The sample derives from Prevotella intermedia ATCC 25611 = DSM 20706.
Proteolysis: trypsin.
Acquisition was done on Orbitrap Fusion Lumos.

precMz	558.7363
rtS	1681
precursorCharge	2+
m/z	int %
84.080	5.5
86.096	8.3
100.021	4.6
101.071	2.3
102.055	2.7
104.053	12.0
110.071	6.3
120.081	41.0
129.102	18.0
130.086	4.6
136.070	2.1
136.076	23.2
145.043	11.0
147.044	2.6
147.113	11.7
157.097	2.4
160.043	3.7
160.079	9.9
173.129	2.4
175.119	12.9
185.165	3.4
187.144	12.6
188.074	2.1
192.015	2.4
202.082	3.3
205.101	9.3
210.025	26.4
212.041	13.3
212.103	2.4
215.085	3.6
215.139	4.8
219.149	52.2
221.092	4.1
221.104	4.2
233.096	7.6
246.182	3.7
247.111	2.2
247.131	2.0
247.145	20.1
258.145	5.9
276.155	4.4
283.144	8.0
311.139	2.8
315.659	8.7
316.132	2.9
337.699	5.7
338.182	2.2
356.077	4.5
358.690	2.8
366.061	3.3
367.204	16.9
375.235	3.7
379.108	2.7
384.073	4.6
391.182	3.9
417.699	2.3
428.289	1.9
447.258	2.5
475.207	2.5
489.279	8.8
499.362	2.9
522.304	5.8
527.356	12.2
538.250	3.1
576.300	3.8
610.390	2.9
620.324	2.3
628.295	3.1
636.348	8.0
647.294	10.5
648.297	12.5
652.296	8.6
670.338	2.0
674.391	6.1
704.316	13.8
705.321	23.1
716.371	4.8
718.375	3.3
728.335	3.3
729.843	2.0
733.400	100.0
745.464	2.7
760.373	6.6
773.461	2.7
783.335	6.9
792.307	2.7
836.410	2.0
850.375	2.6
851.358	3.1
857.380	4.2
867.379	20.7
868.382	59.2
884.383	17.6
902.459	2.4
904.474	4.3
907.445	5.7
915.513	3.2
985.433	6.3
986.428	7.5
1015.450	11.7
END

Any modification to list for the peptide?
No modification to report.

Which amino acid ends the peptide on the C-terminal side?
Lysine, i.e. K.

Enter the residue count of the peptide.
Length: 9 residues.

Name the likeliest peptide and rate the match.
MTTMNFDEK
Assignment confidence: firm

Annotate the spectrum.
147.113 y1, 276.155 y2, 391.182 y3, 538.250 y4, 652.296 y5, 783.335 y6, 884.383 y7, 985.433 y8, 233.096 b2, 129.102 y1-18, 130.086 y1-17, 258.145 y2-18, 215.085 b2-18, 316.132 b3-18, 205.101 a2, 84.080 Imm-K-17, 102.055 Imm-E, 104.053 Imm-M, 120.081 Imm-F, 986.428 y8 isotope